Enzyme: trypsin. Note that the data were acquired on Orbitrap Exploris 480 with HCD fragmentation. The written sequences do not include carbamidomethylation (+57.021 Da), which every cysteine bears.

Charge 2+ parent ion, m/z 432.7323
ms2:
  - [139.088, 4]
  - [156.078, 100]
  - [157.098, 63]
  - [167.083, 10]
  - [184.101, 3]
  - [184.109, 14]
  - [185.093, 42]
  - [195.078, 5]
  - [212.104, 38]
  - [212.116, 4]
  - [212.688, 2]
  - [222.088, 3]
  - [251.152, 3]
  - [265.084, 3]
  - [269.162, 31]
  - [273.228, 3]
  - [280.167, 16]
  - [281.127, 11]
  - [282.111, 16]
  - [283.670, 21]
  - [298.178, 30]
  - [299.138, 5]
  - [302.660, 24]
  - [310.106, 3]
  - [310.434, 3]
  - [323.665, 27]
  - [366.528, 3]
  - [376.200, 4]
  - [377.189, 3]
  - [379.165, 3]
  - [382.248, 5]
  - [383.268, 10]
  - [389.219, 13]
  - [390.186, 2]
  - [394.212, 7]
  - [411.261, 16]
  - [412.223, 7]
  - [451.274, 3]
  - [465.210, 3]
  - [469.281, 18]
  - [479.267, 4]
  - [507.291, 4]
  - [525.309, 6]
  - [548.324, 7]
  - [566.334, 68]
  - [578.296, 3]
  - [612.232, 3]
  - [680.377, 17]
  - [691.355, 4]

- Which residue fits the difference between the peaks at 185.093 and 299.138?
  They sit 114.045 apart, and that matches asparagine (N) (residue mass 114.043).

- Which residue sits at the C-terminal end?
  Histidine (H).

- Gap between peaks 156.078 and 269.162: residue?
  With a residue mass of 113.084, leucine or isoleucine (L/I) matches the gap of 113.084.

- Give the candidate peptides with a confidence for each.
  - SPNPSLLH | confident

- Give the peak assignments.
  - y1, 156.08
- a2, 157.10
- b2-H2O, 167.08
- internal-PN-CO, 184.11
- b2, 185.09
- internal-PN, 212.10
- y2-H2O, 251.15
- y2, 269.16
- internal-PSL-H2O, 280.17
- b3-H2O, 281.13
- b3-NH3, 282.11
- y5^2+, 283.67
- internal-PSL, 298.18
- b3, 299.14
- b4-NH3, 379.17
- y3, 382.25
- y7^2+, 389.22
- internal-PSLL, 411.26
- internal-NPSL, 412.22
- y4-H2O, 451.27
- b5-H2O, 465.21
- y4, 469.28
- y5-H2O, 548.32
- y5, 566.33
- b6-H2O, 578.30
- y6, 680.38

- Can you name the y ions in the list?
  y1, y2, y3, y4, y5, y6 and y7.

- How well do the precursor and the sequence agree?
  A theoretical m/z of 432.7323 puts the error at -0.1 ppm.

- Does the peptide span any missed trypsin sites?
  None were missed.

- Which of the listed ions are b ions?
  b2 and b3.